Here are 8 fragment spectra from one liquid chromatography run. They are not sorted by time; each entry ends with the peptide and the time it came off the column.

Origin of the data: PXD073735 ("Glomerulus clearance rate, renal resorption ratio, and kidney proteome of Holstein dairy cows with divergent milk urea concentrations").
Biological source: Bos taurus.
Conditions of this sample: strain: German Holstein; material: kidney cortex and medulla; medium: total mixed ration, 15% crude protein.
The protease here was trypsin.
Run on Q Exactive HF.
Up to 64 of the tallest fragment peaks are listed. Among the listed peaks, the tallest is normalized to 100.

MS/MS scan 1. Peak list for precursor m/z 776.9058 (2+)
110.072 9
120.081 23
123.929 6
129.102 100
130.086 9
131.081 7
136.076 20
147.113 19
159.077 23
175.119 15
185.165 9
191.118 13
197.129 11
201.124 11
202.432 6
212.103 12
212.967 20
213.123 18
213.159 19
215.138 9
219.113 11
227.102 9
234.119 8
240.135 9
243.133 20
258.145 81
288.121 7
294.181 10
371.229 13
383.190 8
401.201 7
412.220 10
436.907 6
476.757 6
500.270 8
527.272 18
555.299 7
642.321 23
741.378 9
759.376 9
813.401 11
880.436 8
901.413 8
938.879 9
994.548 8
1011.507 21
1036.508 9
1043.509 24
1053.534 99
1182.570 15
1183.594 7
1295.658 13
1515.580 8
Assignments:
- y1-18, 129.10
- y9, 1053.53
- b3, 258.15
- y5, 642.32
- b2, 159.08
- Imm-F, 120.08
- internal LE, 243.13
- internal VL, 213.16
- y1, 147.11
- y9^2+, 527.27
- y10, 1182.57
- y11, 1295.66
- b4, 371.23
- internal PN, 212.10
- internal TV, 201.12
- y2, 294.18
- internal PNTV, 412.22
- internal VL-28, 185.17
- y1-17, 130.09
- b3-18, 240.14
- internal LE-28, 215.14
- y9-17, 1036.51
- internal EP, 227.10
- b5, 500.27
- y4, 555.30
- a2, 131.08
Best hit: SAVLEPNTVSFNFK
Confidence: 99%
RT: 60.9 min

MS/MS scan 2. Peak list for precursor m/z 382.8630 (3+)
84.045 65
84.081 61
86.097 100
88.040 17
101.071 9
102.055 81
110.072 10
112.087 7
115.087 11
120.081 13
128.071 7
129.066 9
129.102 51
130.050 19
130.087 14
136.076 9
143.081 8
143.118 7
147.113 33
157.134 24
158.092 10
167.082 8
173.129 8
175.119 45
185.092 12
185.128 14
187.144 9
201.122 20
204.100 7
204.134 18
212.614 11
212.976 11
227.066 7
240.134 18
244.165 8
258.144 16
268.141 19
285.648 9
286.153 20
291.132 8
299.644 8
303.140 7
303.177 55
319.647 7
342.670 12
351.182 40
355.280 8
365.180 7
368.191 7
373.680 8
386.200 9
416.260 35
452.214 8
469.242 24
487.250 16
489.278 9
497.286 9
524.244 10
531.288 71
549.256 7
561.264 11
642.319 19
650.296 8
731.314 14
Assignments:
- Imm-L/I, 86.10
- Imm-E, 102.06
- y4, 531.29
- Imm-E-18, 84.05
- Imm-K-17, 84.08
- y2, 303.18
- y1, 175.12
- y3, 416.26
- b4-18, 469.24
- y2-17, 286.15
- y5-18, 642.32
- b2-18, 240.13
- Imm-D, 88.04
- b2, 258.14
- b4, 487.25
- b6, 731.31
- b3-17^2+, 185.09
- y1-17, 158.09
- b3, 386.20
- Imm-Q, 101.07
- b5-18^2+, 299.64
- b3-18, 368.19
- Imm-R-17, 112.09
Best hit: KEQTEDLQR
Confidence: 99%
RT: 10.0 min

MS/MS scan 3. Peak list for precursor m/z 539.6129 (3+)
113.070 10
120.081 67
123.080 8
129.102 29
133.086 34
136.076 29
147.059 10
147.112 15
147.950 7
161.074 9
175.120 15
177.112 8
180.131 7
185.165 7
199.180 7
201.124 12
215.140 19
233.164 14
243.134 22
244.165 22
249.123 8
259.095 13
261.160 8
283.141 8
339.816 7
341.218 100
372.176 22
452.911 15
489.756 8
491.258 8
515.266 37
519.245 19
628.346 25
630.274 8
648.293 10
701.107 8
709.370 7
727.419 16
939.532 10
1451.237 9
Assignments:
- y3, 341.22
- Imm-F, 120.08
- y4, 515.27
- y1-18, 129.10
- y5, 628.35
- b2, 243.13
- y2, 244.17
- b3, 372.18
- a2, 215.14
- b4, 519.25
- y6, 727.42
- y1, 147.11
- internal FL-28, 233.16
- internal FL, 261.16
Best hit: IEEFLEEVLC[Propionamide]PPK
Confidence: 99%
RT: 79.8 min

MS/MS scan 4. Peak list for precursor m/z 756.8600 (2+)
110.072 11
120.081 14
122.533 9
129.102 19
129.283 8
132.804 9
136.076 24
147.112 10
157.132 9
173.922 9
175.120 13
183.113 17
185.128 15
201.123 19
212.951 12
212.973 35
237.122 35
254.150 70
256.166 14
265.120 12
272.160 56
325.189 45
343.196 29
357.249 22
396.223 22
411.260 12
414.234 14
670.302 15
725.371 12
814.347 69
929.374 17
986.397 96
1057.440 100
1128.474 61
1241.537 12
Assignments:
- y10, 1057.44
- y9, 986.40
- b3-18, 254.15
- y7, 814.35
- y11, 1128.47
- b3, 272.16
- internal YT-28, 237.12
- internal SALA, 343.20
- Imm-Y, 136.08
- b2, 201.12
- b2-18, 183.11
- y8, 929.37
- internal AL, 185.13
- y5, 670.30
- internal ALA, 256.17
- y1, 175.12
- y12, 1241.54
- internal YT, 265.12
- internal AL-28, 157.13
Best hit: LSALAAGDGSGYTC[Propionamide]R
Confidence: 99%
RT: 37.6 min

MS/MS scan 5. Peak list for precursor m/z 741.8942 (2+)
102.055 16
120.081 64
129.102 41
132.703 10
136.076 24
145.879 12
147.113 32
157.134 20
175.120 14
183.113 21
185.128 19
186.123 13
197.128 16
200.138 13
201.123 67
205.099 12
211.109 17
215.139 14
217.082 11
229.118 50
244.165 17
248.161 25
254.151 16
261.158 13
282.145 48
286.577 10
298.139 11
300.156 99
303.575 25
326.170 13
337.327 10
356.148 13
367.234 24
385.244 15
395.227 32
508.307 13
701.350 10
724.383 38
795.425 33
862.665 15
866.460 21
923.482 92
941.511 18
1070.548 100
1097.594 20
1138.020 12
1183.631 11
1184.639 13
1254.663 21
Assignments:
- y10, 1070.55
- b3, 300.16
- y9, 923.48
- a2, 201.12
- Imm-F, 120.08
- b2, 229.12
- b3-18, 282.15
- y1-18, 129.10
- y6, 724.38
- y7, 795.43
- y1, 147.11
- y3, 395.23
- y2, 248.16
- y12, 1254.66
- y8, 866.46
- internal AI-28, 157.13
- internal AI, 185.13
- b2-18, 211.11
- a1, 102.06
- y4, 508.31
- internal IF, 261.16
- y11 M+1, 1184.64
- internal FG, 205.10
- y11, 1183.63
- internal SE, 217.08
Best hit: EVAIFGAASELFTK
Confidence: 99%
RT: 79.9 min

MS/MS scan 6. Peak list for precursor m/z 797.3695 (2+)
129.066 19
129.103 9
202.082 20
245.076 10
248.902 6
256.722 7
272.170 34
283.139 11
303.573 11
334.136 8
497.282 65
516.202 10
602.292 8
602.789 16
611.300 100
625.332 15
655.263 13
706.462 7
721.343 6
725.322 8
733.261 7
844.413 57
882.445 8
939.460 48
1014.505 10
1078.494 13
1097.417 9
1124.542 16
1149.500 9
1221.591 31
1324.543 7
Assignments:
- y12^2+, 611.30
- y5, 497.28
- y9, 939.46
- y2, 272.17
- y12, 1221.59
- b2, 129.07
- y11, 1124.54
- y12-17^2+, 602.79
- y6, 625.33
- b7, 655.26
- internal PGQ, 283.14
- internal ED, 245.08
- y12-18^2+, 602.29
- y8, 882.45
Best hit: GAEDPGQGQEQPGAPR
Confidence: 99%
RT: 18.9 min

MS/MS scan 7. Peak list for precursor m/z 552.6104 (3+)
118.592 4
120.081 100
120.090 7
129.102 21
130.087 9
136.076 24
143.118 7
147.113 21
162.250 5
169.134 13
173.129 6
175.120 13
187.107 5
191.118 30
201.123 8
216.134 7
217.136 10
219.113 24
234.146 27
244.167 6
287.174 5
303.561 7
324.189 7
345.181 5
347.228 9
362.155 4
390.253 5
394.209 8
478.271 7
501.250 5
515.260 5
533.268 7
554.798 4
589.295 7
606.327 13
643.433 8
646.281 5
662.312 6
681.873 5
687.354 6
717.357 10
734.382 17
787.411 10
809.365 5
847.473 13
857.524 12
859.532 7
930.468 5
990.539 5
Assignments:
- Imm-F, 120.08
- a2, 191.12
- y2, 234.15
- b2, 219.11
- y1, 147.11
- y1-18, 129.10
- y6, 734.38
- y7, 847.47
- y5, 606.33
- y6-17, 717.36
- y1-17, 130.09
- y3, 347.23
- internal SL, 201.12
- y4, 478.27
- y5-17, 589.30
- y2-18, 216.13
- b6, 533.27
- internal SL-28, 173.13
- b7, 662.31
- b6-18, 515.26
- b8, 809.37
- internal LQQM, 501.25
Best hit: FAGGSLEM[Oxidation]LQQMISK
Confidence: 99%
RT: 70.1 min

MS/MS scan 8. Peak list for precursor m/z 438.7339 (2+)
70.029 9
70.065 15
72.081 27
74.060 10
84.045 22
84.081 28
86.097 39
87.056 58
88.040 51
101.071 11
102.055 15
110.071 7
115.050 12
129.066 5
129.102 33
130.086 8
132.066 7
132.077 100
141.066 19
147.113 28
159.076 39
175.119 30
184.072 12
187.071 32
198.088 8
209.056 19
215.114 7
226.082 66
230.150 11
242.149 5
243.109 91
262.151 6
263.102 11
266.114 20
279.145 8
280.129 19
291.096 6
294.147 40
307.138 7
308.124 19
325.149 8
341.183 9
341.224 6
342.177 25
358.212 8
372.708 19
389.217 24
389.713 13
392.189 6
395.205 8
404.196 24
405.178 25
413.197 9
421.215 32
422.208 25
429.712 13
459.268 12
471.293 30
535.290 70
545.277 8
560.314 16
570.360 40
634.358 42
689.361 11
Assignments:
- b2, 243.11
- y4, 535.29
- b2-17, 226.08
- a1, 87.06
- y5, 634.36
- y5-64, 570.36
- y2, 294.15
- Imm-L/I, 86.10
- y1-18, 129.10
- y4-64, 471.29
- Imm-K-17, 84.08
- y1, 147.11
- Imm-V, 72.08
- b3, 342.18
- y3, 422.21
- y3-17, 405.18
- y3-18, 404.20
- Imm-Q-17, 84.05
- y2-64, 230.15
- Imm-Q, 101.07
- b3-17, 325.15
- y1-17, 130.09
- a2, 215.11
Best hit: NQVIQM[Oxidation]K
Confidence: 99%
RT: 11.2 min